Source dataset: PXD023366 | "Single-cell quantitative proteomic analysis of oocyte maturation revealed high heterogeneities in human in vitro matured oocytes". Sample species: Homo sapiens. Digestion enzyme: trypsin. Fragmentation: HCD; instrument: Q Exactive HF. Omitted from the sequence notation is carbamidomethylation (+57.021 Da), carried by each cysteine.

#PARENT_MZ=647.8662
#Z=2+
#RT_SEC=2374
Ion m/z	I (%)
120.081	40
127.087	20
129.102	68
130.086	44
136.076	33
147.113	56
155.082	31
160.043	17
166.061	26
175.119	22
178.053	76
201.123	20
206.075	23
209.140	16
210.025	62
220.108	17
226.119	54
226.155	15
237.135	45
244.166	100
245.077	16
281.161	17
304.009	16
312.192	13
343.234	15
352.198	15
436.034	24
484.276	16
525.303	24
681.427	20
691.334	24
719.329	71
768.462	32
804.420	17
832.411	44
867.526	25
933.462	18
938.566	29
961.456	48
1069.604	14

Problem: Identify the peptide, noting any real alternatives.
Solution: GPAMAVSPLGAVPK
ID confidence: almost certain

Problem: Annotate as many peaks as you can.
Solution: 147.113 y1, 244.166 y2, 343.234 y3, 681.427 y7, 768.462 y8, 867.526 y9, 938.566 y10, 1069.604 y11, 155.082 b2, 226.119 b3, 129.102 y1-H2O, 130.086 y1-NH3, 226.155 y2-H2O, 127.087 a2

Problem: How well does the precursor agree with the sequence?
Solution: Calc. m/z 647.8630, error +4.9 ppm.

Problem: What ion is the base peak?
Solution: m/z 244.166 is due to y2, that is, the last 2 residues (PK), charge 1+.